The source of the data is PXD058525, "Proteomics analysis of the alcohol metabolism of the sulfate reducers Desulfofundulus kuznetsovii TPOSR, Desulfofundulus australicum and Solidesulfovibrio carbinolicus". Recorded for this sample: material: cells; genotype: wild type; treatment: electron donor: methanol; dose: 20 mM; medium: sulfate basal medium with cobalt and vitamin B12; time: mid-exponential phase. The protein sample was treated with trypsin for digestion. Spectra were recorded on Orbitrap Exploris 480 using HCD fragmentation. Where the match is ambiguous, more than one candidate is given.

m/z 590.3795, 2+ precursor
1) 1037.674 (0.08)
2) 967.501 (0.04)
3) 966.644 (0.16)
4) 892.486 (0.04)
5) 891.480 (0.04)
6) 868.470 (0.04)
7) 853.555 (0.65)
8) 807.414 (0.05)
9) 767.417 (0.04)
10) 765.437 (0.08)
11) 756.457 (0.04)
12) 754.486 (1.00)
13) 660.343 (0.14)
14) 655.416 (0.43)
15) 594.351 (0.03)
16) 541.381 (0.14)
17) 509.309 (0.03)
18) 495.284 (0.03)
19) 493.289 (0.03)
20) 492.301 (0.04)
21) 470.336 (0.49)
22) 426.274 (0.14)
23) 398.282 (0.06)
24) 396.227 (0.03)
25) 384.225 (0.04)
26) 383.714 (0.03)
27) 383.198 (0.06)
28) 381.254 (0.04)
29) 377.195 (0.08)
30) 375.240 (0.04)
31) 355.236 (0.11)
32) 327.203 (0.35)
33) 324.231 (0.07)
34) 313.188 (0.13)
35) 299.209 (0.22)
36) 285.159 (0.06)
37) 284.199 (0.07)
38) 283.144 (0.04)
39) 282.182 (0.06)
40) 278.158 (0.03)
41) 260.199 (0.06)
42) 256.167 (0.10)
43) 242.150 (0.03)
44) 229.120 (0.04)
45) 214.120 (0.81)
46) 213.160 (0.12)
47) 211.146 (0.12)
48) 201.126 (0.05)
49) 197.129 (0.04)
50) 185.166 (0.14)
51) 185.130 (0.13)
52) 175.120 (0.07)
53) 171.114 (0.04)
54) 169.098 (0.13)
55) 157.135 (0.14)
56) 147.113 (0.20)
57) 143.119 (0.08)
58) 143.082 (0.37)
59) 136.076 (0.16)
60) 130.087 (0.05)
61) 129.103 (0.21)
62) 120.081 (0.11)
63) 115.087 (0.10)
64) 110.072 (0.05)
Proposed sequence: AAALVVNAPLIK
Chance of being right: 99%
Competing matches: none
Modifications: none
Molecular formula: C55H98N14O14
Theoretical neutral mass: 1178.7387 Da
Error: +4.9 ppm
Matched intensity: 79%
Stretches of unproven order: N7-A8, P9-L10
Labelled peaks: 115.087: a2, 129.103: y1-18, 130.087: y1-17, 143.082: b2, 147.113: y1, 157.135: internal-AL-28, 169.098: internal-AP, 185.130: internal-AL, 185.166: internal-LV-28, 211.146: internal-PL, 213.160: internal-LV, 214.120: b3, 256.167: internal-AAL, 260.199: y2, 282.182: internal-APL, 283.144: internal-NAP, 284.199: internal-ALV, 285.159: internal-VNA, 299.209: a4, 313.188: internal-VVN, 324.231: internal-PLI, 327.203: b4, 355.236: internal-AALV, 384.225: internal-VVNA, 396.227: internal-NAPL, 398.282: a5, 426.274: b5, 470.336: y4, 655.416: y6, 754.486: y7, 853.555: y8, 966.644: y9, 1037.674: y10